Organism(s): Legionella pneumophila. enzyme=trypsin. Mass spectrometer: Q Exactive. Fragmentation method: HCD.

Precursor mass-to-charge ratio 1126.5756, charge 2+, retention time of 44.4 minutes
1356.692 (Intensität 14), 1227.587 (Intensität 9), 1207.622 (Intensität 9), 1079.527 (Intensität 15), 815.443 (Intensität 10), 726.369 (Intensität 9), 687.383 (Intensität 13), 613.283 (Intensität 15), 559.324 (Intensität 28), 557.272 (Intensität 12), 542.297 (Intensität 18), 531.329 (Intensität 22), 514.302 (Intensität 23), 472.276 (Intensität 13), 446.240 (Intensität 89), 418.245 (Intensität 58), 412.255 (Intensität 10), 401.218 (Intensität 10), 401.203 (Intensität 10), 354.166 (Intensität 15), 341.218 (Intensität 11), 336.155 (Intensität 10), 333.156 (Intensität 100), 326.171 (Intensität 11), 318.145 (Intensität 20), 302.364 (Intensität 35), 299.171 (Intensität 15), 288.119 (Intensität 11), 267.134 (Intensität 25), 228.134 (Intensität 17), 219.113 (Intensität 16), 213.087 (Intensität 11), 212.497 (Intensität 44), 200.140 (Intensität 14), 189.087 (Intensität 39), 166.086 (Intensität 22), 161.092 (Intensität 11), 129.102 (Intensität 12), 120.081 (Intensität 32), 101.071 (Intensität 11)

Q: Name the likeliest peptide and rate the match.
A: FANLIQQETKPDLTEGISTF, probability 0.99

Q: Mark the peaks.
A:
* 101.071 = imm(Q)
* 120.081 = imm(F)
* 161.092 = int(ST-CO)
* 166.086 = y1
* 189.087 = int(ST)
* 200.140 = int(NL-CO)
* 213.087 = int(PD)
* 219.113 = b2
* 228.134 = int(NL)
* 267.134 = y2
* 288.119 = int(TEG)
* 299.171 = int(ANL)
* 326.171 = int(PDL)
* 333.156 = b3
* 336.155 = y3-H2O
* 341.218 = int(NLI)
* 354.166 = y3
* 401.203 = int(LTEG)
* 412.255 = int(ANLI)
* 418.245 = a4
* 446.240 = b4
* 531.329 = a5
* 542.297 = b5-NH3
* 559.324 = b5
* 613.283 = int(PDLTEG)
* 687.383 = b6
* 815.443 = b7
* 1079.527 = y10
* 1207.622 = y11

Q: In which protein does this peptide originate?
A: IcmF protein (icmF, O54529), residues 626 to 645; it is shared, with other genes numbering 4.